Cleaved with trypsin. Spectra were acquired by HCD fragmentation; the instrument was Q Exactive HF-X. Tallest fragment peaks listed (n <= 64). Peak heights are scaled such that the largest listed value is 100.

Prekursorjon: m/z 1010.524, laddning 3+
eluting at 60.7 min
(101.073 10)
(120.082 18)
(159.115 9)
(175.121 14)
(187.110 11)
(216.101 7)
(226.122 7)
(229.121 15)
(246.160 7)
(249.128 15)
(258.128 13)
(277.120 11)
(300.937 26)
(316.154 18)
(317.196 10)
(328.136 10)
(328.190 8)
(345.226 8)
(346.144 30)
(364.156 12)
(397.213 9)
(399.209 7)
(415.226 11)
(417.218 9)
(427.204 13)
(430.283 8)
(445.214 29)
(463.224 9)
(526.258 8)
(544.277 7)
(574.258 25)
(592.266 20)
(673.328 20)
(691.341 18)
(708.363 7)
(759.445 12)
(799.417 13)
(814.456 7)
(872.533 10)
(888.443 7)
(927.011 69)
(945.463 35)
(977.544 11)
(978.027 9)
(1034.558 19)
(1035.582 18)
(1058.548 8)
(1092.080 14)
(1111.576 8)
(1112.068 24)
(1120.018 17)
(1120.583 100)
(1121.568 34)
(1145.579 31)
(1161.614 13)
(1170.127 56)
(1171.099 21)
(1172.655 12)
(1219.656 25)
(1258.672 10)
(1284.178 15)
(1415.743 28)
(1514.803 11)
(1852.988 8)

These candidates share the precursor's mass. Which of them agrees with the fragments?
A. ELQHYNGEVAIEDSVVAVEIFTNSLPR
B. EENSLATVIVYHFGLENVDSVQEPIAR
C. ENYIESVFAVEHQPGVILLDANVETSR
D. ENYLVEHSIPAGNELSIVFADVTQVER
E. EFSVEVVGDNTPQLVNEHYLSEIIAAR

Best fit: E

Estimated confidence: 99%
Peak labels: 1120.583: y20 2+ | 927.011: y16 2+ | 1170.127: y21 2+ | 346.144: b3-H2O | 445.214: b4-H2O | 1415.743: y12 | 574.258: b5-H2O | 1219.656: y22 2+ | 1112.068: y20-NH3 2+ | 673.328: b6-H2O | 592.266: b5 | 1034.558: y18 2+ | 120.082: immonium F | 1035.582: y9 | 316.154: internal SVE | 691.341: b6 | 1284.178: y23 2+ | 249.128: a2 | 229.121: internal VE | 175.121: y1 | 1092.080: y19 2+ | 1161.614: y21-NH3 2+ | 1172.655: y10 | 364.156: b3 | 759.445: y7 | 277.120: b2 | 415.226: internal SVEV | 1514.803: y13 | 977.544: y17 2+ | 187.110: internal SV | 317.196: y3 | 872.533: y8 | 101.073: immonium Q | 159.115: internal SV-CO | 463.224: b4 | 1111.576: y20-H2O 2+ | 1852.988: y16 | 328.190: y6-NH3 2+ | 430.283: y4 | 708.363: y12 2+ | 216.101: internal NT | 814.456: y14 2+ | 246.160: y2 | 226.122: internal PQ